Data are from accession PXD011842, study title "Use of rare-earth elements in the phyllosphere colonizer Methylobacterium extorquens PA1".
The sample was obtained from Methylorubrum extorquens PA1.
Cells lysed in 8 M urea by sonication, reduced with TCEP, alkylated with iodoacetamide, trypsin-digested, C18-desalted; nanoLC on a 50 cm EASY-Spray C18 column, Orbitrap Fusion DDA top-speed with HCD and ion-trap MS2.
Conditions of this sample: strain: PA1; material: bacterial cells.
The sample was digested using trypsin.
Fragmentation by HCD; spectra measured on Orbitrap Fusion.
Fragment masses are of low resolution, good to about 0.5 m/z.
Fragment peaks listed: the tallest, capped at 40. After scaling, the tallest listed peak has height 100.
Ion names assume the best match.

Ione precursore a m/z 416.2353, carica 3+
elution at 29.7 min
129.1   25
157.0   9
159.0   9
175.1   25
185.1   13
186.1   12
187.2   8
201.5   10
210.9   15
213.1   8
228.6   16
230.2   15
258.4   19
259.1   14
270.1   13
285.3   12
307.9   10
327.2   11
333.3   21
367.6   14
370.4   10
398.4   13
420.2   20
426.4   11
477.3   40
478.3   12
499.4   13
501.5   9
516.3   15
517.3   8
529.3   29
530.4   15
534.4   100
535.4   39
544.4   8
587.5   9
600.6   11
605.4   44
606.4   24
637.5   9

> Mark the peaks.
y1 = 175.1, y3 = 333.3, y4 = 420.2, y5 = 477.3, y6 = 534.4, y7 = 605.4, b5 = 529.3, y5 13C = 478.3, y6 13C = 535.4

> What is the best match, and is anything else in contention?
MKGIVLAGGSGTR
Posterior probability: 99%
Other contenders: n/a